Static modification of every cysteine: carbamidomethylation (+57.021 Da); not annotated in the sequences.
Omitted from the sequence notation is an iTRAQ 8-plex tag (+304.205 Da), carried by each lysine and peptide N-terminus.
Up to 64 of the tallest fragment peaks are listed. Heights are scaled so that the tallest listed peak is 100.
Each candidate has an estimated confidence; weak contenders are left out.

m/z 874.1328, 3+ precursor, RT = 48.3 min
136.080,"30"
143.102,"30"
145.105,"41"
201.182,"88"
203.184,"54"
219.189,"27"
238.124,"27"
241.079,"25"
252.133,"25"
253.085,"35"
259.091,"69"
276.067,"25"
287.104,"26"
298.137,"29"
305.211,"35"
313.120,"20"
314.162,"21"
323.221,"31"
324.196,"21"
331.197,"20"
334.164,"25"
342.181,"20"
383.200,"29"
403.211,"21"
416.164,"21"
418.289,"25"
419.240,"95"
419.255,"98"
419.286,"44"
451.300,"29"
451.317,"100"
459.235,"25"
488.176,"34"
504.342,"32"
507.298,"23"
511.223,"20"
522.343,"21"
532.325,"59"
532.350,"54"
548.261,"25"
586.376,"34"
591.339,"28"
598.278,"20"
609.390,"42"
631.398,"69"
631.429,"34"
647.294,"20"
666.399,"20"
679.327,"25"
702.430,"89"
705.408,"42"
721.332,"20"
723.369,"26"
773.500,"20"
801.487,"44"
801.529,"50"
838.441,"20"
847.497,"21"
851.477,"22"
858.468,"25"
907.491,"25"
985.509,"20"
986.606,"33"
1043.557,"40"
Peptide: NIVAVGAGFCDGLGFGDNTK, probability 90%
Molecular formula: C101[13C]14H182N30[15N]2O35S
Error: +7.2 ppm
Share of listed intensity explained: 28%
Backbone bonds with an ion: 10 of 19
Protein's organism: Rattus norvegicus
Residues whose order the peaks leave open: G6-G8, F9-G14, G16-D17, N18-T19
Ion assignments: {"305.211": "tag ion", "419.255": "b1+", "451.317": "y1+", "504.342": "a2+", "532.325": "b2+", "631.398": "b3+", "666.399": "y3+", "702.430": "b4+", "801.529": "b5+", "838.441": "y5+", "985.509": "y6+", "986.606": "b8+"}

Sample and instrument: Organism of origin: Rattus norvegicus. Whole brains (3 pooled per tube) lysed in SDS buffer, reduced, alkylated, trypsin digested, iTRAQ 8-plex labelled, high-pH reversed-phase fractionated into 12 fractions, nano-LC C18 with data-dependent acquisition on a TripleTOF 5600. Experimental condition: strain: Sprague-Dawley; material: whole brain tissue; time: 24 h after surgery; mixed groups: cecal ligation and puncture sepsis and sham surgery. Protease used: trypsin. Mass spectrometer used: TripleTOF 5600.